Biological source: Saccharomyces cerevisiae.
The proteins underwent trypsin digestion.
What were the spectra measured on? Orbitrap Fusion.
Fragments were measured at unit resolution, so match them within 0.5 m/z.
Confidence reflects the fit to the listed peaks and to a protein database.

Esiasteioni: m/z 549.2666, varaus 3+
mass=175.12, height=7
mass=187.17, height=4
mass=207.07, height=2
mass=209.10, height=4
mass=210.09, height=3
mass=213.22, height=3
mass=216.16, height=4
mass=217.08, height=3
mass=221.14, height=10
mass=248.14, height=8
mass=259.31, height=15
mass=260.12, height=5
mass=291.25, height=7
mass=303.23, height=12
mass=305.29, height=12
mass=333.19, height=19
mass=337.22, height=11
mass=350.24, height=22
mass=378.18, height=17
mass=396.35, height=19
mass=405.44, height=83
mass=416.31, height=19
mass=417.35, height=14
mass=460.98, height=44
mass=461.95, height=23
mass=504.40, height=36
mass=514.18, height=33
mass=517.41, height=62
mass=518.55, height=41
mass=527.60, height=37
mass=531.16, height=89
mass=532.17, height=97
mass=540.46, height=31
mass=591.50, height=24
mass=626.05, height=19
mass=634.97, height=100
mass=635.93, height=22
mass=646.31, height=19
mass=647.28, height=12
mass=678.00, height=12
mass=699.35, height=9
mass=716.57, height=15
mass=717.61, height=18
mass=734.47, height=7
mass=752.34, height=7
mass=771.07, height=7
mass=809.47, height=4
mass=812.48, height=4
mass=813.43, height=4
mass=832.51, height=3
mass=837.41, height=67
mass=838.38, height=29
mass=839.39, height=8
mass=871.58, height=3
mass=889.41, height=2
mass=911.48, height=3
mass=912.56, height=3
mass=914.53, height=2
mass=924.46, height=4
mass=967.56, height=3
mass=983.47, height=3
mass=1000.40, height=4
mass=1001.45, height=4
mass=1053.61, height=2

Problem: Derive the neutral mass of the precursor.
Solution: Result 1644.778 Da; calc: (m/z − 1.00728) × 3.

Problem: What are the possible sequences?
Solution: [Formyl]-WYSKEDYETLKR
Confidence: probable, 90%

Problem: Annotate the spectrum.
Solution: 175.12 y1+; 303.23 y2+; 416.31 y3+; 517.41 y4+; 259.31 y4++; 646.31 y5+; 809.47 y6+; 405.44 y6++; 924.46 y7+; 1053.61 y8+; 527.60 y8++; 591.50 y9++; 634.97 y10++; 716.57 y11++; 378.18 b2+; 837.41 b6+; 1000.40 b7+; 396.35 y6-H2O++; 626.05 y10-H2O++; 187.17 a1+; 350.24 a2+; 838.38 b6+ isotope

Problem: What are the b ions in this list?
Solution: b2, b6 and b7.

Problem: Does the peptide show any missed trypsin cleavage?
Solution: Yes, 2; the enzyme did not cut after K4 and K11.

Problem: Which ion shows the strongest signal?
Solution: That peak, m/z 634.97, is y10++: the last 10 residues (SKEDYETLKR), charge 2+.

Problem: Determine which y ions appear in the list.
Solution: y1, y2, y3, y4, y5, y6, y7, y8, y9, y10 and y11.